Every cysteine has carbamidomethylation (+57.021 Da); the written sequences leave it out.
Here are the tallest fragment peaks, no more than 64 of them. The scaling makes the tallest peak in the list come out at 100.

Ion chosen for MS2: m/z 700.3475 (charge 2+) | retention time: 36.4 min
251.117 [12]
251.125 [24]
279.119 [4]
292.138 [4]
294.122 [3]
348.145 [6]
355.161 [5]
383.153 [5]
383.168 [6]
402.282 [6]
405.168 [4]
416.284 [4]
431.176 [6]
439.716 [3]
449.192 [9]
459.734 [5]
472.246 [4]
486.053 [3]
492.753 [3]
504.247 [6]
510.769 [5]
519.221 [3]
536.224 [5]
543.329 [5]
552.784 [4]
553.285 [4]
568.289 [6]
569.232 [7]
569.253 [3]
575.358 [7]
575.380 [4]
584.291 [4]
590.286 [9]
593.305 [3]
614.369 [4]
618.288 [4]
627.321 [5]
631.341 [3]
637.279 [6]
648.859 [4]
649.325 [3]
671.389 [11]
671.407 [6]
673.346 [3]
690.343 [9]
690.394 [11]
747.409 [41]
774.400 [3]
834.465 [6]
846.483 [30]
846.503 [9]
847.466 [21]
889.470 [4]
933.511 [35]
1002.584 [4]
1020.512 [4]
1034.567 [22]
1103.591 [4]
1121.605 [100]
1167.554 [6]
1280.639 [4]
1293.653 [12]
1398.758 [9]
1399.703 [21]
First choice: FMSTSVGDRVSIT 99%
Molecular formula: C59H98N16O21S
Error: -0.6 ppm
Explained intensity: 58%
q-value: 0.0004
Observed mass: 1398.680 Da
Peptide ends: one end was not made by the enzyme
Residues the ladder does not order: F1-M2, R9-S11
Ions assigned: [(575.358, "y5+"), (690.394, "y6+"), (747.409, "y7+"), (846.483, "y8+"), (933.511, "y9+"), (1034.567, "y10+"), (1121.605, "y11+"), (279.119, "b2+"), (1167.554, "b11+"), (584.291, "b11++"), (1280.639, "b12+"), (673.346, "y6-NH3+"), (1103.591, "y11-H2O+"), (552.784, "y11-NH3++"), (348.145, "b3-H2O+"), (449.192, "b4-H2O+"), (536.224, "b5-H2O+"), (251.125, "a2+"), (1399.703, "precursor+"), (553.285, "y11-NH3++ M+1")]

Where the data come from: The sample was sourced from Arabidopsis thaliana. The protease here was trypsin. The peptide ions were fragmented by CID; the mass spectrometer was timsTOF Pro.